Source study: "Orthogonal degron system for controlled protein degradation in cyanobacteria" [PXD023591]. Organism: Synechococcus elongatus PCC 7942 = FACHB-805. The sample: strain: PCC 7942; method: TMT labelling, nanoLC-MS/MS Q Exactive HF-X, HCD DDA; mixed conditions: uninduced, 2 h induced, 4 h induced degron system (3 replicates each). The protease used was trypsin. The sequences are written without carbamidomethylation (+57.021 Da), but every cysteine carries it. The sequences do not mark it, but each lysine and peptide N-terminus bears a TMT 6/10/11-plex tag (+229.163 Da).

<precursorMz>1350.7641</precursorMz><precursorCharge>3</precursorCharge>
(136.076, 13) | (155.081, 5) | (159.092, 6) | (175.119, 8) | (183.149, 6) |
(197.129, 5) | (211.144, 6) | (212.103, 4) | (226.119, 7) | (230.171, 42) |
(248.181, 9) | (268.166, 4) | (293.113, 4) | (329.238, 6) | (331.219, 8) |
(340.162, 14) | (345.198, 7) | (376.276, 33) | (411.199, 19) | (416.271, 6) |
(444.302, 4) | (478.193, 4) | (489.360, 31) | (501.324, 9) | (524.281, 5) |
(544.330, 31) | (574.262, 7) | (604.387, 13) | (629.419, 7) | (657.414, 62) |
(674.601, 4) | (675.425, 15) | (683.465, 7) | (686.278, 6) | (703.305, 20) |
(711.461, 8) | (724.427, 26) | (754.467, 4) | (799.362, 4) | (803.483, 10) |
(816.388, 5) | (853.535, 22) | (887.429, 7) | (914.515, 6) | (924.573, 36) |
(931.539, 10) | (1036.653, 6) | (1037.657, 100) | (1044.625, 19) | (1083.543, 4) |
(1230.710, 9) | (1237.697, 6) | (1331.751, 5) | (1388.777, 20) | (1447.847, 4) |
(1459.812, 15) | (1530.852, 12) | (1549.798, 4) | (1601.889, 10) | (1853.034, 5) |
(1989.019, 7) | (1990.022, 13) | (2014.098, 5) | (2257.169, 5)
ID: SVQIPVALPQNAYEIAIANGGLAAAGTWLQQADLK
Confidence: 0.90
Mods: only the fixed ones; Formula: C178[13C]8H299N45[15N]2O53; Precursor mass error: +8.6 ppm; Cleavages seen: 23 of 34; Source protein: 3-dehydroquinate synthase (aroB, Q5N3D4); Protein positions: 2-36; Observed mass: 4049.270 Da
Fragment ions:
(136.076, 13) = imm. Y | (155.081, 5) = unassigned | (159.092, 6) = imm. W | (175.119, 8) = unassigned | (183.149, 6) = internal IP-CO |
(197.129, 5) = internal PV | (211.144, 6) = internal IP | (212.103, 4) = unassigned | (226.119, 7) = internal PQ | (230.171, 42) = intact tag |
(248.181, 9) = unassigned | (268.166, 4) = internal PVA | (293.113, 4) = internal YE | (329.238, 6) = unassigned | (331.219, 8) = unassigned |
(340.162, 14) = internal PQN | (345.198, 7) = unassigned | (376.276, 33) = y1 | (411.199, 19) = internal PQNA | (416.271, 6) = b2 |
(444.302, 4) = unassigned | (478.193, 4) = internal NAYE | (489.360, 31) = y2 | (501.324, 9) = unassigned | (524.281, 5) = unassigned |
(544.330, 31) = b3 | (574.262, 7) = internal PQNAY | (604.387, 13) = y3 | (629.419, 7) = a4 | (657.414, 62) = b4 |
(674.601, 4) = unassigned | (675.425, 15) = y4 | (683.465, 7) = unassigned | (686.278, 6) = unassigned | (703.305, 20) = internal PQNAYE |
(711.461, 8) = unassigned | (724.427, 26) = unassigned | (754.467, 4) = b5 | (799.362, 4) = unassigned | (803.483, 10) = y5 |
(816.388, 5) = unassigned | (853.535, 22) = b6 | (887.429, 7) = unassigned | (914.515, 6) = y6-NH3 | (924.573, 36) = b7 |
(931.539, 10) = y6 | (1036.653, 6) = unassigned | (1037.657, 100) = b8 | (1044.625, 19) = y7 | (1083.543, 4) = unassigned |
(1230.710, 9) = y8 | (1237.697, 6) = unassigned | (1331.751, 5) = y9 | (1388.777, 20) = y10 | (1447.847, 4) = b12 |
(1459.812, 15) = y11 | (1530.852, 12) = y12 | (1549.798, 4) = unassigned | (1601.889, 10) = y13 | (1853.034, 5) = b15 |
(1989.019, 7) = unassigned | (1990.022, 13) = unassigned | (2014.098, 5) = y18 | (2257.169, 5) = unassigned